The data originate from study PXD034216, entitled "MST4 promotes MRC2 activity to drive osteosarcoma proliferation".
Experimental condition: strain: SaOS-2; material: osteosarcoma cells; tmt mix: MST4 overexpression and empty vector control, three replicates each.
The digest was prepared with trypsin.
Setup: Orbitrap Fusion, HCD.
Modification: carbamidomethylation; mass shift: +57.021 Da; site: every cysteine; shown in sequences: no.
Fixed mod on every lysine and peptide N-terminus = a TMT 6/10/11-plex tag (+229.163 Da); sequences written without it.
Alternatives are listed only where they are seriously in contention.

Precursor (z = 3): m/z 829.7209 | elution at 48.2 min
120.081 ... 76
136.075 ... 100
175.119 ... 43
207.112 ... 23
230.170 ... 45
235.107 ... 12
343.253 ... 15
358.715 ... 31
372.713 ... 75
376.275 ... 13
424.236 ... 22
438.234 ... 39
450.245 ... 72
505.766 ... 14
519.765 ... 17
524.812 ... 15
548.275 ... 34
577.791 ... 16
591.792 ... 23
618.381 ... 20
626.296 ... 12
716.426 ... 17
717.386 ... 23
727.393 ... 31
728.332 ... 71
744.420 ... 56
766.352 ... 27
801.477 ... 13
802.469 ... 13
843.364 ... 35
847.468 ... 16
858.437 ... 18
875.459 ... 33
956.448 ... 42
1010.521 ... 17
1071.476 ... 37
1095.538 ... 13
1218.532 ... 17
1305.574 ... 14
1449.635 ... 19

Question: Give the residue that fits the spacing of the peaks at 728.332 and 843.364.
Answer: The peaks are 115.032 apart, matching aspartate (D) with residue mass 115.027.

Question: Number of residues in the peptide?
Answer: 19 residues.

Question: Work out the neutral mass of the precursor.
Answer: M = (m/z − 1.00728) × 3 = 2486.141 Da.

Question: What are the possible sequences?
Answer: {"RSAAEMYGSSFDLDYDFQR": "firm"}

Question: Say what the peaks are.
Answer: 136.075 is immonium Y, 120.081 is immonium F, 372.713 is b5^2, 450.245 is y3, 728.332 is y5, 744.420 is b5, 230.170 is whole tag, 175.119 is y1, 956.448 is y7, 438.234 is b6^2, 1071.476 is y8, 843.364 is y6, 548.275 is b8^2, 875.459 is b6, 727.393 is b5-NH3, 766.352 is b12^2, 591.792 is b9^2, 207.112 is int SF-CO, 1449.635 is y12, 858.437 is b6-NH3, 519.765 is b7^2, 1218.532 is y9, 716.426 is a5, 847.468 is a6, 1305.574 is y10, 1095.538 is b8, 235.107 is int SF

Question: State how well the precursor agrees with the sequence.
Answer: With a calculated m/z of 829.7198, the error comes to +1.3 ppm.

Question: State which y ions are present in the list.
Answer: y1, y3, y5, y6, y7, y8, y9, y10 and y12.

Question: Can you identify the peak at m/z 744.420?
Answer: The signal at m/z 744.420 is annotated b5: the first 5 residues (RSAAE), charge 1+.